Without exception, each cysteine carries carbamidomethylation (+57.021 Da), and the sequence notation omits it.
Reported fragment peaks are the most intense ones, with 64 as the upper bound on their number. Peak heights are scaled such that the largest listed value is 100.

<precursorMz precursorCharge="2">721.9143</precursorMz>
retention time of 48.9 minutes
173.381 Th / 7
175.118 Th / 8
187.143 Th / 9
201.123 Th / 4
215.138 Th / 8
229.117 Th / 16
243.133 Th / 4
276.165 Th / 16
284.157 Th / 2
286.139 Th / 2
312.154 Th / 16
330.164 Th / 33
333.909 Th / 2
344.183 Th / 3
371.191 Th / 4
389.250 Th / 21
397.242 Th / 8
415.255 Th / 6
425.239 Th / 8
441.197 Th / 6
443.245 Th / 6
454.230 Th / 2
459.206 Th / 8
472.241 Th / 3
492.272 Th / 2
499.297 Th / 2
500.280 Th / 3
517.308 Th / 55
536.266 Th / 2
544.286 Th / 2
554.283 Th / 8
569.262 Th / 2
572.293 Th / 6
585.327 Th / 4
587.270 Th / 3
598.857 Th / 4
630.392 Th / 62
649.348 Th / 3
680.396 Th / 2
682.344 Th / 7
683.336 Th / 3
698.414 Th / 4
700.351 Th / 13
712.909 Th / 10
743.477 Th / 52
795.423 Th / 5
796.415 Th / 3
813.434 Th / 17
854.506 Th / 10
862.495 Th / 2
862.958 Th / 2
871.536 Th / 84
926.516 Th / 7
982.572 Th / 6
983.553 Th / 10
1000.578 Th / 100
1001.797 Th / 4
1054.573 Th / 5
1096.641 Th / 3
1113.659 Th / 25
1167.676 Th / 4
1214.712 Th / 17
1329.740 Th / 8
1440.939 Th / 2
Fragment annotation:
175.118 → y1 +R
276.165 → y2 +T
389.250 → y3 +L
517.308 → y4 +Q
630.392 → y5 +I
743.477 → y6 +L
871.536 → y7 +Q
1000.578 → y8 +E
1113.659 → y9 +L
1214.712 → y10 +T
1329.740 → y11 +D
229.117 → b2 +LD
330.164 → b3 +T
443.245 → b4 +L
572.293 → b5 +E
700.351 → b6 +Q
813.434 → b7 +L
926.516 → b8 +I
1054.573 → b9 +Q
499.297 → y4-H2O
500.280 → y4-NH3
854.506 → y7-NH3
982.572 → y8-H2O
983.553 → y8-NH3
492.272 → y8-NH3++
1096.641 → y9-NH3
598.857 → y10-H2O++
312.154 → b3-H2O
425.239 → b4-H2O
554.283 → b5-H2O
682.344 → b6-H2O
795.423 → b7-H2O
796.415 → b7-NH3
201.123 → a2
415.255 → a4
712.909 → p-H2O++
187.143 → int(TL-CO)
215.138 → int(TL)
243.133 → int(LE)
344.183 → int(TLE)
371.191 → int(LEQ)
459.206 → int(DTLE)
472.241 → int(TLEQ)
Call: LDTLEQLIQLTR
Conf.: 0.99
Modified residues: none
Molecular formula: C63H111N17O21
Calculated mass: 1441.8140 Da
Error: +0.0 ppm
Explained intensity: 91%
Backbone bonds with an ion: 11 of 11
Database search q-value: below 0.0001
Protein: Acetyltransferase Pat (FEAC_21050, A0A0D8FS62)
Organism: Ferrimicrobium acidiphilum
Measured neutral mass: 1441.814 Da
Stretches of unproven order: none

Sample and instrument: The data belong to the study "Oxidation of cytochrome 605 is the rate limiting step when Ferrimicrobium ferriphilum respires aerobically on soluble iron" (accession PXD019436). The analysed material came from Ferrimicrobium acidiphilum DSM 19497. Sample conditions: strain: DSM 19497; material: cells. Proteins were cut into peptides with trypsin. Fragmentation: HCD; instrument: Orbitrap Fusion.